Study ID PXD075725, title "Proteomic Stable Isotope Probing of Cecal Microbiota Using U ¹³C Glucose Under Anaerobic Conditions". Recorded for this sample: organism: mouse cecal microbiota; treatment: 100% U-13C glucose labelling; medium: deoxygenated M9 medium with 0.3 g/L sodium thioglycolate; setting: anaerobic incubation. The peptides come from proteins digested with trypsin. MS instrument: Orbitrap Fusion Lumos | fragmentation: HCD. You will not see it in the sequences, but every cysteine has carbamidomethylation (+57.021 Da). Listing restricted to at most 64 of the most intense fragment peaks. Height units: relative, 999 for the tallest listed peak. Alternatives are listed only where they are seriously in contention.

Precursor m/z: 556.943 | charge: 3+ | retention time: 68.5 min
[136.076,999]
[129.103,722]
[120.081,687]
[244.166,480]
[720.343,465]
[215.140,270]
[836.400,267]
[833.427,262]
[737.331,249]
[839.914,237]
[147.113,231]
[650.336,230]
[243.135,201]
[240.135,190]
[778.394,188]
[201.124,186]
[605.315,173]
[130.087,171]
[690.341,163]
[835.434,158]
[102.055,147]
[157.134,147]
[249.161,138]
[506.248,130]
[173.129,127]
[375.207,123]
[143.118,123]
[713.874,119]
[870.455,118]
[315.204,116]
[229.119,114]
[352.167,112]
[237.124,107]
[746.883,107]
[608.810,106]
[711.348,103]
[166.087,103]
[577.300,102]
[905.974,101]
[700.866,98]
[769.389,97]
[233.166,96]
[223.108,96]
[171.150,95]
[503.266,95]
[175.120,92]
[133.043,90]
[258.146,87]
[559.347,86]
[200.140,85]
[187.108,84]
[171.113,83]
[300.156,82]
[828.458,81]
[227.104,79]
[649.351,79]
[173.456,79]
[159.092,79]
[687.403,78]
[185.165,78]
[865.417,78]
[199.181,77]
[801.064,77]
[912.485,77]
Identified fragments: 147.113: y1 +K, 244.166: y2 +P, 375.207: y3 +M, 506.248: y4 +M, 605.315: y5 +V, 720.343: y6 +D, 833.427: y7 +L, 577.300: b5, 737.331: b6 +C, 836.400: b7 +V, 129.103: y1-H2O, 130.087: y1-NH3, 352.167: y6-NH3++, 133.043: immonium C(cam), 136.076: immonium Y
Putative peptide: GKYDLCVLDVMMPK (confident)
Calculated monoisotopic mass: 1667.8085 Da
Share of listed intensity explained: 42%
Bond coverage: 9 of 13
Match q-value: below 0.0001
Neutral mass: 1667.807 Da
Order not fixed by the main ion series: G1-L5